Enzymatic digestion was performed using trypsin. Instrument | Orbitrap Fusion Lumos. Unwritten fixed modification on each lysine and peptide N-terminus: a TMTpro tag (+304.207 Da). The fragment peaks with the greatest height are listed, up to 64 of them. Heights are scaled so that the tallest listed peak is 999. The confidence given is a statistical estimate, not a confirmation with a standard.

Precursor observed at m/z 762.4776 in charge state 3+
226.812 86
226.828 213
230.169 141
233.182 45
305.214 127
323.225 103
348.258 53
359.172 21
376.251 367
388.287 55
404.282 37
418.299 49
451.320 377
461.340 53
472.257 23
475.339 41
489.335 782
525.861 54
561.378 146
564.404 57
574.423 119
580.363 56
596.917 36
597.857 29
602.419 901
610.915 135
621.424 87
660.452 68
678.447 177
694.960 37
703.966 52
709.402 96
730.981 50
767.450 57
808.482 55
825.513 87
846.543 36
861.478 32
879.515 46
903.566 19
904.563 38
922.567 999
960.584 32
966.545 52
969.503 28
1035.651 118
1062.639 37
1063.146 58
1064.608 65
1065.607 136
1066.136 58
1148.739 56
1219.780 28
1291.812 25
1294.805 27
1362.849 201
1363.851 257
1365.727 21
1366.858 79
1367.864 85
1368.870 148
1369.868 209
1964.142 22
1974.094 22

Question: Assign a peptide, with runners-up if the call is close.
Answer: KVLTAVVSAVEEK
Probability: 0.99
Other candidates: n/a

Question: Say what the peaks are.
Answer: {"305.214": "tag ion", "451.320": "y1", "475.339": "b3^2", "525.861": "b4^2", "561.378": "b5^2", "580.363": "y2", "610.915": "b6^2", "660.452": "b7^2", "694.960": "b8-H2O^2", "703.966": "b8^2", "709.402": "y3", "730.981": "b9-NH3^2", "808.482": "y4", "879.515": "y5", "966.545": "y6", "1065.607": "y7"}
Probably mixed in: ALIPFGGIK/2 at m/z 762.49, with b2 489.335, y2 564.404, b3 602.419, y3 621.424, y4 678.447, y5 825.513, b5 846.543, b6 903.566, y6 922.567, b7 960.584, y7 1035.651, y8 1148.739